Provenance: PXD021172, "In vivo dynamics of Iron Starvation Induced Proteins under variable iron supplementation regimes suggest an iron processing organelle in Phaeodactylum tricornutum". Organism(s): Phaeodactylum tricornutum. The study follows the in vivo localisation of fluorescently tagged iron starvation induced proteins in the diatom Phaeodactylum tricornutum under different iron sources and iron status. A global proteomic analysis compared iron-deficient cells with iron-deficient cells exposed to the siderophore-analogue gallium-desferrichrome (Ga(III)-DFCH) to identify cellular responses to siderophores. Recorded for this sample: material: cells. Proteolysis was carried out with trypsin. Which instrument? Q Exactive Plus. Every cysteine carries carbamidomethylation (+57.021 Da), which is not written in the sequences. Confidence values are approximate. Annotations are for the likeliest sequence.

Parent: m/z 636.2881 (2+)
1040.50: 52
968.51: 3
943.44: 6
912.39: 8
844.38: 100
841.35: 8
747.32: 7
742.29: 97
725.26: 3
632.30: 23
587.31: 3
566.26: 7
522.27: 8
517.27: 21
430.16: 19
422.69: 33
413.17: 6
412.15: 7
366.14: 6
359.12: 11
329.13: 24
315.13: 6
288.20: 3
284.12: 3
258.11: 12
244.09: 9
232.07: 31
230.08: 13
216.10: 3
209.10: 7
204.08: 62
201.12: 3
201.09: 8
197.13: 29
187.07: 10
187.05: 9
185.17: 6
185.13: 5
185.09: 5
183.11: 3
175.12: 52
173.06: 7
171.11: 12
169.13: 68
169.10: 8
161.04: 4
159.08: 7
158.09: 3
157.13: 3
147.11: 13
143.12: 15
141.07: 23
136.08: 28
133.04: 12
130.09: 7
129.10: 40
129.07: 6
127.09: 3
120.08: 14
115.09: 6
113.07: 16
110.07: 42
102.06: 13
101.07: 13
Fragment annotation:
  175.12 y1 +R
  517.27 y4 +VQD
  632.30 y5 +D
  747.32 y6 +D
  844.38 y7 +P
  422.69 y7²⁺
  943.44 y8 +V
  1040.50 y9 +P
  232.07 b2 +CA
  329.13 b3 +P
  158.09 y1-NH3
  133.04 a1
  204.08 a2
  101.07 imm. Q
Suggested sequence: CAPVPDDVQDR - 99%
Matched intensity: 40%
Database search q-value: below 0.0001
From protein: Malate synthase (MS, B7FYT9)
Location: 82-92
Species: Phaeodactylum tricornutum
Measured neutral mass: 1270.562 Da